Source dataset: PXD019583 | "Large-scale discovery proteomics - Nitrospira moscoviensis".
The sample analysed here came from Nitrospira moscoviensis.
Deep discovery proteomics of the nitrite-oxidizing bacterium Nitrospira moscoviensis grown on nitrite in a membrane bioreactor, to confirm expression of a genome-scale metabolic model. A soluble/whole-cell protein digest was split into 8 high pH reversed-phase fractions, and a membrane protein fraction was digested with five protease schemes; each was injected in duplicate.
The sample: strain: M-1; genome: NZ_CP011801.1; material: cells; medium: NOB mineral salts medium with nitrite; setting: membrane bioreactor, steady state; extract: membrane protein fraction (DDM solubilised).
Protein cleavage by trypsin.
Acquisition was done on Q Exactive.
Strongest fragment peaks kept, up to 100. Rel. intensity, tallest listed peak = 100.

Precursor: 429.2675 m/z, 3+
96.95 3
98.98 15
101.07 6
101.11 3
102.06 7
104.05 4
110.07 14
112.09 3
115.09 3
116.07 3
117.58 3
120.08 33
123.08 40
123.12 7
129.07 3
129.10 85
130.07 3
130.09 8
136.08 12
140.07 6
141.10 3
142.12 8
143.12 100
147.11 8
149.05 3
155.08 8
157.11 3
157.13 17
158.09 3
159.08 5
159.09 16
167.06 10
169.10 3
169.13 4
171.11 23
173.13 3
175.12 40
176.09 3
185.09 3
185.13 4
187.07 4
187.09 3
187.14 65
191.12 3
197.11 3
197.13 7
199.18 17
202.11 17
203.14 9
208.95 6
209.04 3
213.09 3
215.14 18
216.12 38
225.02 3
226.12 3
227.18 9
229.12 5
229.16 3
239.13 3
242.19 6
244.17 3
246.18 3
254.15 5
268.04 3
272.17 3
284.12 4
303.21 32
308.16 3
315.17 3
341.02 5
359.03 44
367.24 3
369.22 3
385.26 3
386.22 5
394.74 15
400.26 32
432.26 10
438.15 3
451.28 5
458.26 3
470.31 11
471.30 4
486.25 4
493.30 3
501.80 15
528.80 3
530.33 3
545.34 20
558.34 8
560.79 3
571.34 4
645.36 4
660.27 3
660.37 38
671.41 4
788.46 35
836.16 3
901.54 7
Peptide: GLITIKDIEKR
ID confidence: 0.99
Mods: none
Calculated monoisotopic mass: 1284.7765 Da
Precursor mass error: +3.2 ppm
Share of listed intensity explained: 34%
Backbone bonds with an ion: 9 of 10
Protein's organism: Nitrospira moscoviensis
Neutral mass: 1284.781 Da
Fragment ions: 101.11 [imm(K)]; 102.06 [imm(E)]; 112.09 [imm(R-NH3)]; 143.12 [a2]; 157.11 [y1-H2O]; 158.09 [y1-NH3]; 171.11 [b2]; 175.12 [y1]; 303.21 [y2]; 367.24 [b4-H2O]; 386.22 [y6-NH3(2+)]; 394.74 [y6(2+)]; 432.26 [y3]; 451.28 [y7(2+)]; 458.26 [internal-TIKD]; 486.25 [internal-KDIE]; 501.80 [y8(2+)]; 545.34 [y4]; 558.34 [y9(2+)]; 660.37 [y5]; 788.46 [y6]; 901.54 [y7]